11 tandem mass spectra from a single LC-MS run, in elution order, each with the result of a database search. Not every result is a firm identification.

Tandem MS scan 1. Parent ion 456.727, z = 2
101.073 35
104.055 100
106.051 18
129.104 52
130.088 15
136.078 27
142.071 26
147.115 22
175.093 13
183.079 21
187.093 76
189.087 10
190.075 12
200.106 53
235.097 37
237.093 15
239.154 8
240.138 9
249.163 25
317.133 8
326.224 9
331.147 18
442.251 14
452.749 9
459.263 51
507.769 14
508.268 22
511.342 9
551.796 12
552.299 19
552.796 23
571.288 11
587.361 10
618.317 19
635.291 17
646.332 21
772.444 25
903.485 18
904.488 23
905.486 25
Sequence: no peptide assigned

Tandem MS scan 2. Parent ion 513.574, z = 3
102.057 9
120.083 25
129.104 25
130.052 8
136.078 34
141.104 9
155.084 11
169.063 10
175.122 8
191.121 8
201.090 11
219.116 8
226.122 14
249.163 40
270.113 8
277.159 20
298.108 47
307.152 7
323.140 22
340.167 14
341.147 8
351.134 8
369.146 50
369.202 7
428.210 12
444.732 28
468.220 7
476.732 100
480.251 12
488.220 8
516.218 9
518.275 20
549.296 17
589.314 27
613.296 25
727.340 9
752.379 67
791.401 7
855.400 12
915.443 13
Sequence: EGE(-h2o)AFAPGANPM(ox)HGR
Confidence: 45%
Competing matches: E(-h2o)GEAFAPGANPM(ox)HGR (35%); anything else (20%)
The doubt is over which residue is modified.
Marked peaks (top candidate): 102.057 (a1), 120.083 (imm(F)), 155.084 (internal PG), 169.063 (b2-18), 175.122 (y1), 191.121 (internal AF-28), 219.116 (internal AF), 226.122 (internal APG), 270.113 (a3), 298.108 (b3), 307.152 (y5^2), 340.167 (internal PGAN), 351.134 (b4-18), 369.146 (b4), 369.202 (y3), 444.732 (y9-64^2), 468.220 (y9-17^2), 476.732 (y9^2), 488.220 (a5), 516.218 (b5), 549.296 (y5-64), 613.296 (y5), 727.340 (y6), 791.401 (y8-64), 855.400 (y8)

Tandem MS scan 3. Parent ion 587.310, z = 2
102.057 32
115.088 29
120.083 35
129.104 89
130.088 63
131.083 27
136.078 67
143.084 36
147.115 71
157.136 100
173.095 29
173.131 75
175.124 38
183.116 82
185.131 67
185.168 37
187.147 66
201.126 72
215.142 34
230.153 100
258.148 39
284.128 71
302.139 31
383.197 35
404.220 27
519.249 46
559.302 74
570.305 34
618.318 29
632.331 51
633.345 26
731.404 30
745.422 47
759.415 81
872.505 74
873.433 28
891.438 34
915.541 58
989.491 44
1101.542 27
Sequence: ALEELEDVQK
Confidence: 85%
Competing matches: anything else (15%)
Theoretical neutral mass: 1172.5925 Da
Marked peaks: 102.057 (imm(E)), 129.104 (y1-18), 130.088 (y1-17), 147.115 (y1), 157.136 (a2), 185.131 (b2), 258.148 (y2-17), 618.318 (y5), 731.404 (y6), 989.491 (y8)

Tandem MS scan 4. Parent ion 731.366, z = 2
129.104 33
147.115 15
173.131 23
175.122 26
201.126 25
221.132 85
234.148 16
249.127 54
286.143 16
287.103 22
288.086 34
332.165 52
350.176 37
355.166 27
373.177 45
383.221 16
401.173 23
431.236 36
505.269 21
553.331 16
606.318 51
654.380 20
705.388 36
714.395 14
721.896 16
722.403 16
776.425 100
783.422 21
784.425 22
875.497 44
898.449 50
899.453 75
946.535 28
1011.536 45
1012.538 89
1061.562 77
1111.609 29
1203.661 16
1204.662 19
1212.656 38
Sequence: DN(deam)GIDAVAVTGDVSK
Confidence: 95%
Theoretical neutral mass: 1460.6995 Da
Marked peaks: 129.104 (y1-18), 147.115 (y1), 234.148 (y2), 286.143 (internal N(deam)GI), 288.086 (b3), 373.177 (a4), 401.173 (b4), 505.269 (y5), 606.318 (y6), 705.388 (y7), 776.425 (y8), 875.497 (y9), 946.535 (y10), 1061.562 (y11)

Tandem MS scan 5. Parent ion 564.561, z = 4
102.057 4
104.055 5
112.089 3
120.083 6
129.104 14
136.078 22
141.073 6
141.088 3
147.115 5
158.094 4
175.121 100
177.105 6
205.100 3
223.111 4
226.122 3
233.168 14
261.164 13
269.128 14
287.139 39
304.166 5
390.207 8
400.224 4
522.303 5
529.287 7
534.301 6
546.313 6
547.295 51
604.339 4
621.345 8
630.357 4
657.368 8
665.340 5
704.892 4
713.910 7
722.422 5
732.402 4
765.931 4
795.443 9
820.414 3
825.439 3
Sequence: KYEIMYIVRPDIEEEAKK isolated at M+1
Confidence: 90%
Theoretical neutral mass: 2253.1715 Da
Marked peaks: 102.057 (imm(E)), 104.055 (imm(M)), 112.089 (imm(R-17)), 129.104 (y1-18), 136.078 (imm(Y)), 147.115 (y1), 534.301 (b4), 604.339 (y5), 657.368 (y11^2), 665.340 (b5), 713.910 (y12^2), 795.443 (y13^2)

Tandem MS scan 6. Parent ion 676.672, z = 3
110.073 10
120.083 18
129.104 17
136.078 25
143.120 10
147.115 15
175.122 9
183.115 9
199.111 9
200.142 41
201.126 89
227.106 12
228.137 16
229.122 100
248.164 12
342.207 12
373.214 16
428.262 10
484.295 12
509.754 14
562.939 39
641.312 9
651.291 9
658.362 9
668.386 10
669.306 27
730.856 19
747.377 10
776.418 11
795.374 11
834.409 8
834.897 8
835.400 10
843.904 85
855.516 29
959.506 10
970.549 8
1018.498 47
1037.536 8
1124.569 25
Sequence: DLLPEGFTHPSSPN(-nh3)GTFTK
Confidence: 70%
Competing matches: anything else (30%)
Marked peaks: 110.073 (imm(H)), 120.083 (imm(F)), 129.104 (y1-18), 147.115 (y1), 199.111 (internal PE-28), 201.126 (a2), 227.106 (internal PE), 229.122 (b2), 248.164 (y2), 342.207 (b3), 509.754 (y10^2), 562.939 (y16^3), 641.312 (b12^2), 669.306 (internal PEGFTH), 730.856 (y14^2), 747.377 (y7), 795.374 (y15^2), 834.409 (y8), 834.897 (y16-18^2), 835.400 (y16-18^2+i), 843.904 (y16^2), 1018.498 (y10)

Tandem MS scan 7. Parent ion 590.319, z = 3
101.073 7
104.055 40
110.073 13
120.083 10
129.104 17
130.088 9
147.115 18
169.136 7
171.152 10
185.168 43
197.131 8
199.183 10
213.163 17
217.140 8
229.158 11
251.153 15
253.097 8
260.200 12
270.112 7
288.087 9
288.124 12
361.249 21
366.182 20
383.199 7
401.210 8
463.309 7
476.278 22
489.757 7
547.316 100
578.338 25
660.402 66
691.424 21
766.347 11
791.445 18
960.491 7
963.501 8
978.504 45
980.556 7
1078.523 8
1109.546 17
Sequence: LVLHDIN(deam)GDMLADTLK
Confidence: 98%
Theoretical neutral mass: 1767.9077 Da
Marked peaks: 104.055 (imm(M)), 110.073 (imm(H)), 129.104 (y1-18), 130.088 (y1-17), 147.115 (y1), 185.168 (a2), 213.163 (b2), 251.153 (internal LH), 253.097 (internal HD), 260.200 (y2), 270.112 (internal ADT-18), 288.087 (internal N(deam)GD), 288.124 (internal ADT), 361.249 (y3), 366.182 (internal LHD), 401.210 (internal LADT), 463.309 (b4), 476.278 (y4), 489.757 (b9^2), 547.316 (y5), 578.338 (b5), 660.402 (y6), 691.424 (b6), 791.445 (y7), 960.491 (b9-18), 963.501 (y9), 978.504 (b9), 1078.523 (y10), 1109.546 (b10)

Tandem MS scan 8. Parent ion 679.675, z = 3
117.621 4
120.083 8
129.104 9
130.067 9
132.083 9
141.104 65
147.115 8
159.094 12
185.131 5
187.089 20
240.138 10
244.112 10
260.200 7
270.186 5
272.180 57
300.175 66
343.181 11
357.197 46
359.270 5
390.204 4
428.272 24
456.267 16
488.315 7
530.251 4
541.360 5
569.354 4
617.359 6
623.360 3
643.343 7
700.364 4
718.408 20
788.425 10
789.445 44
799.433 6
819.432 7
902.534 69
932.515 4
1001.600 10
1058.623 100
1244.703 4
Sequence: unidentified

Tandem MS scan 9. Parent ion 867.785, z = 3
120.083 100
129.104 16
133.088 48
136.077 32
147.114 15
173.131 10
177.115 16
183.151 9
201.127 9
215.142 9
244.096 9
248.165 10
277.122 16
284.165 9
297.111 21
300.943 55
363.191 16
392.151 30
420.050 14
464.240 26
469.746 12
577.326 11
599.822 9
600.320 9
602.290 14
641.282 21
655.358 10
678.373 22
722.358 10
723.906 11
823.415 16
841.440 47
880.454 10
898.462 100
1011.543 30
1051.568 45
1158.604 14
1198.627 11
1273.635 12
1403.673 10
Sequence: GVTIHFADPLFEDFIGYTITDTK isolated at M+1
Confidence: 99%
Theoretical neutral mass: 2599.2846 Da
Marked peaks: 120.083 (imm(F)), 129.104 (a2), 136.077 (imm(Y)), 147.114 (y1), 173.131 (internal VT-28), 201.127 (internal VT), 215.142 (internal TI), 248.165 (y2), 277.122 (internal FE), 363.191 (y3), 392.151 (internal FED), 464.240 (y4), 469.746 (b9^2), 577.326 (y5), 599.822 (b11^2), 600.320 (b11^2+i), 602.290 (internal PLFED), 655.358 (b6), 678.373 (y6), 823.415 (b8-18), 841.440 (y7), 880.454 (b16^2), 898.462 (y8), 1011.543 (y9), 1051.568 (b10), 1158.604 (y10), 1198.627 (b11), 1273.635 (y11)

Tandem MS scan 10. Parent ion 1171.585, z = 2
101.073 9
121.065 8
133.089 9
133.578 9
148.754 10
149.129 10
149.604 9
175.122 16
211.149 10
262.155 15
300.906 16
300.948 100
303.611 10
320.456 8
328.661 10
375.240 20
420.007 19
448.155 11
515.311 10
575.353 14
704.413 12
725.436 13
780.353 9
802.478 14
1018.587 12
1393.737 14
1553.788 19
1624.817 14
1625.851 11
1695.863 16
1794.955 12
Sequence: ANDM(ox)VVAAC(cam)EFVSQ(deam)VQSIISR isolated at M+1
Confidence: 55%
Competing matches: ANDM(ox)VVAAC(cam)EFVSQVQ(deam)SIISR isolated at M+1 (35%)
Marked peaks (top candidate): 101.073 (imm(Q)), 175.122 (y1), 262.155 (y2), 375.240 (y3), 448.155 (b4), 575.353 (y5), 802.478 (y7), 1393.737 (y12), 1553.788 (y13), 1624.817 (y14), 1695.863 (y15), 1794.955 (y16)

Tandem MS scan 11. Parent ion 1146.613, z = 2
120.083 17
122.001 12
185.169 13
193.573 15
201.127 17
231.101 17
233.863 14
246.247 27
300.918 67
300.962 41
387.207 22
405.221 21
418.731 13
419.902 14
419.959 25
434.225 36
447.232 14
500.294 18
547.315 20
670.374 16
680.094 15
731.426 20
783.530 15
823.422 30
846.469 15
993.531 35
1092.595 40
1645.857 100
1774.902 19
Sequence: SIFGIEPNENVVFDAIIMQR
Confidence: 90%
Theoretical neutral mass: 2291.1620 Da
Marked peaks: 120.083 (imm(F)), 201.127 (b2), 387.207 (b4-18), 405.221 (b4), 434.225 (y3), 447.232 (internal FGIE), 500.294 (b5-18), 547.315 (y4), 731.426 (y6), 823.422 (y14^2), 846.469 (y7), 993.531 (y8), 1092.595 (y9), 1645.857 (y14), 1774.902 (y15)

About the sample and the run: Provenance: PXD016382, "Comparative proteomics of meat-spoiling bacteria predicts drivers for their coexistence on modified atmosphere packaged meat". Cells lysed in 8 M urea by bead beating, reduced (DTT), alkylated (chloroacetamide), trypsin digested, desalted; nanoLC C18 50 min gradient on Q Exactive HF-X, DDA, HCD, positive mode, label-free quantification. Sample details: material: bacterial cells; medium: meat simulation medium; time: exponential growth phase. The proteins had been digested by trypsin. The peptide ions were fragmented by HCD; the mass spectrometer was Q Exactive HF-X.